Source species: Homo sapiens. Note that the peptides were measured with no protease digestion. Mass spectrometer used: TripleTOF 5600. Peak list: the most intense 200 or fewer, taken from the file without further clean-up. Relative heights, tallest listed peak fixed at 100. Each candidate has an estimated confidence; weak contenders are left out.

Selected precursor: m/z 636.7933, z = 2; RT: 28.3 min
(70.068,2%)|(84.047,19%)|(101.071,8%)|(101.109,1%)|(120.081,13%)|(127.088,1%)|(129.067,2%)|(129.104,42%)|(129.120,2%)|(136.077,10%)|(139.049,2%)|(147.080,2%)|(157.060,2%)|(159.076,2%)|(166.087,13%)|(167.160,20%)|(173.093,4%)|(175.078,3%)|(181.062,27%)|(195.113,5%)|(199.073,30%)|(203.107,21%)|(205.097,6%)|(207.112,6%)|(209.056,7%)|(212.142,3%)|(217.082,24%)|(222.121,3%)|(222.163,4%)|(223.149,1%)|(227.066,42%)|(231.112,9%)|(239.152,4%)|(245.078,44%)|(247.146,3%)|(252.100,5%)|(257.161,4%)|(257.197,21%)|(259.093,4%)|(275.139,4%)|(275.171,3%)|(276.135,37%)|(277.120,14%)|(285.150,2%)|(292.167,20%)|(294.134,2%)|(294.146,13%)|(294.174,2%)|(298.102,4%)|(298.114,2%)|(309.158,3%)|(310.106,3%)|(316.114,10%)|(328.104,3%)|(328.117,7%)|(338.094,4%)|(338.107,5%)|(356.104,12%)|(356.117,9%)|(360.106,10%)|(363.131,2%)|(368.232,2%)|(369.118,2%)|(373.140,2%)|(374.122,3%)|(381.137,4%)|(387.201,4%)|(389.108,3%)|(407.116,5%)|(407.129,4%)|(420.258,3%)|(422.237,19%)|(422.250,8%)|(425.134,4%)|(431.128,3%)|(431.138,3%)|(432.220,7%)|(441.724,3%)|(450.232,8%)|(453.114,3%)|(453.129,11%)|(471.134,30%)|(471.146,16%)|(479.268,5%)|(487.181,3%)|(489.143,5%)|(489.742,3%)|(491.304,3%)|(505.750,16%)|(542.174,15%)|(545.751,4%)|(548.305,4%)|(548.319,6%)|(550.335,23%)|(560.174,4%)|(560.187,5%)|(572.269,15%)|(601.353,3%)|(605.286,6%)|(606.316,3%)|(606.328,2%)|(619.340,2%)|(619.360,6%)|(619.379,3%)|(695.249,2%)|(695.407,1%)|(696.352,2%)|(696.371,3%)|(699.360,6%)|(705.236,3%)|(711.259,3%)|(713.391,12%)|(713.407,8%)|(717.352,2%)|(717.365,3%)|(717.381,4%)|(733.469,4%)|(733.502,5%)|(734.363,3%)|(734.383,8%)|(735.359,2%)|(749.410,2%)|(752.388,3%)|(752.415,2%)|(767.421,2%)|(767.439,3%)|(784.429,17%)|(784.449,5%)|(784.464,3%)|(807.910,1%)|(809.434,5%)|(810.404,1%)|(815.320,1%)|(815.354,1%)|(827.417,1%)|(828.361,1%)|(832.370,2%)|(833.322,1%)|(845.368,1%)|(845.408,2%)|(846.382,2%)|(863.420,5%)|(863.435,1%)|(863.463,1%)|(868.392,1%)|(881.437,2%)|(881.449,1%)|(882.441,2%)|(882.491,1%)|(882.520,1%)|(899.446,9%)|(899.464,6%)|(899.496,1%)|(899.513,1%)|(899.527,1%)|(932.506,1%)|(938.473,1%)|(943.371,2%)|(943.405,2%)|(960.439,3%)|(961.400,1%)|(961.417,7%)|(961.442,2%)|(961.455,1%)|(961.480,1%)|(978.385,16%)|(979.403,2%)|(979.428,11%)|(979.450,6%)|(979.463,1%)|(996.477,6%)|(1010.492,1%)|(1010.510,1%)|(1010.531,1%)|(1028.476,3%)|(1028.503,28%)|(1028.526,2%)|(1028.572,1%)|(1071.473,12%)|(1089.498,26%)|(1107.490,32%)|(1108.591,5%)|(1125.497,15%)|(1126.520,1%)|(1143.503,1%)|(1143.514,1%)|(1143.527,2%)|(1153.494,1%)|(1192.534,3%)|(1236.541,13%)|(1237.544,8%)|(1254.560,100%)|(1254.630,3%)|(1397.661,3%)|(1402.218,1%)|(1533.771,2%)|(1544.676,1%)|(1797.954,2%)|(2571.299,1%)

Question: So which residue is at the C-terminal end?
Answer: Residue: phenylalanine (F).

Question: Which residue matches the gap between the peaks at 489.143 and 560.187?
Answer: Observed 71.044, residue mass 71.037, matched to alanine (A).

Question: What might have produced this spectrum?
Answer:
  EDEDAYKKQF [99%]

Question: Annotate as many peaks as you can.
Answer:
  166.087 y(1)
  294.146 y(2)
  422.237 y(3)
  550.335 y(4)
  713.391 y(5)
  784.429 y(6)
  899.464 y(7)
  450.232 y(7)(2+)
  1028.503 y(8)
  1143.527 y(9)
  572.269 y(9)(2+)
  245.078 b(2)
  374.122 b(3)
  489.143 b(4)
  560.187 b(5)
  979.428 b(8)
  1107.490 b(9)
  276.135 y(2)-H2O
  277.120 y(2)-NH3
  696.371 y(5)-NH3
  767.421 y(6)-NH3
  881.449 y(7)-H2O
  441.724 y(7)-NH3(2+)
  1010.492 y(8)-H2O
  505.750 y(8)-H2O(2+)
  1125.497 y(9)-H2O
  1126.520 y(9)-NH3
  227.066 b(2)-H2O
  356.104 b(3)-H2O
  471.134 b(4)-H2O
  542.174 b(5)-H2O
  705.236 b(6)-H2O
  833.322 b(7)-H2O
  961.417 b(8)-H2O
  1089.498 b(9)-H2O
  217.082 a(2)
  298.102 int. EDA-H2O
  316.114 int. EDA
  360.106 int. DED
  420.258 int. YKK
  431.138 int. DEDA
  548.319 int. YKKQ
  101.071 Q immonium
  120.081 F immonium
  136.077 Y immonium

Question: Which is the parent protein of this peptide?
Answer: Large ribosomal subunit protein uL18 (RPL5, P46777), residues 214 to 223.